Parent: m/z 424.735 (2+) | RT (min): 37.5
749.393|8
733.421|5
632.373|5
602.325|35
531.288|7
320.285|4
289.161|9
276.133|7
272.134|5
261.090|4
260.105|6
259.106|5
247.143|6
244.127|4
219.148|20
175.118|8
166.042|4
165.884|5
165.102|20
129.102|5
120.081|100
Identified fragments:
175.118  y1
289.161  y2
531.288  y4
602.325  y5
749.393  y6
247.143  b2
272.134  y2-NH3
219.148  a2
120.081  imm. F
Candidates, best first:
- VFALENR: firm, 99%
PTMs: none | Molecular formula: C38H61N11O11 | Monoisotopic mass: 847.4552 Da | Matched intensity: 72% | Bond coverage: 5 of 6 | Protein match: 3'-5' exoribonuclease YhaM (yhaM, A0AAP7NA00) | Location: 299-305 | Species: Bacillus amyloliquefaciens | Stretches of unproven order: L4-E5

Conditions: organism=Bacillus amyloliquefaciens. The digestion used trypsin. Instrument | Q Exactive.